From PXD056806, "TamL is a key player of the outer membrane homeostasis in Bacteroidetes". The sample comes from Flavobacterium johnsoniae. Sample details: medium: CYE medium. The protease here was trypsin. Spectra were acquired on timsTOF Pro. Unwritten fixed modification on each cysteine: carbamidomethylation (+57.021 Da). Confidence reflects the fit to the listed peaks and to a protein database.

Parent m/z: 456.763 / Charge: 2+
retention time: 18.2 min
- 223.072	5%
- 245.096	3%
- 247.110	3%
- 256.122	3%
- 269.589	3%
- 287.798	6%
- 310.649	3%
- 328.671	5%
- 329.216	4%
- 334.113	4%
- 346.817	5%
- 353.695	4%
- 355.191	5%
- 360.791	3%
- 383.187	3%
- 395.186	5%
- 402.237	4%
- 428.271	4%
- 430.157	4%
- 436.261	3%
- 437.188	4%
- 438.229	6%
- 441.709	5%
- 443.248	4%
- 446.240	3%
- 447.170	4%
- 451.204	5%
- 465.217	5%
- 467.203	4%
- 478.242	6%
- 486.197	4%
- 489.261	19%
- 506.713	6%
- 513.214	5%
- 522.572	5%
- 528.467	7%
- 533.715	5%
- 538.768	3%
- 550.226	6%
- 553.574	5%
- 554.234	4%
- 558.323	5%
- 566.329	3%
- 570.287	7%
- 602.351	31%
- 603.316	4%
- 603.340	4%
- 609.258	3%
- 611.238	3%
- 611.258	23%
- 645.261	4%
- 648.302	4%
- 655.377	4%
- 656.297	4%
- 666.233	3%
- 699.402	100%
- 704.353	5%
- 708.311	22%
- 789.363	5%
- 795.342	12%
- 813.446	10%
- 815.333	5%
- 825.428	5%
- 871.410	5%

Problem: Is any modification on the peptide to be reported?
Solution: No, none.

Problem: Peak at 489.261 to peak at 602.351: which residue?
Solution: Taking the difference yields 113.090, in agreement with leucine or isoleucine (L/I), residue mass 113.084.

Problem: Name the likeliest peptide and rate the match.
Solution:
1. VNPISGTPK: 99%

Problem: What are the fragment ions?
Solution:
402.237 y4
489.261 y5
602.351 y6
699.402 y7
813.446 y8

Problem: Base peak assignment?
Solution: The peak at m/z 699.402 is y7: the last 7 residues (PISGTPK), charge 1+.

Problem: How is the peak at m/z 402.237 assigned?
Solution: m/z 402.237 is labelled y4, which refers to the last 4 residues (GTPK), charge 1+.

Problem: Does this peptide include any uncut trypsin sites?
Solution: The peptide contains none.

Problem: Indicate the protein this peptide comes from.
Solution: Basic amino acid/polyamine antiporter, APA family (SAMN05444388_11360, A0A1M5U9L9), residues 367 to 375.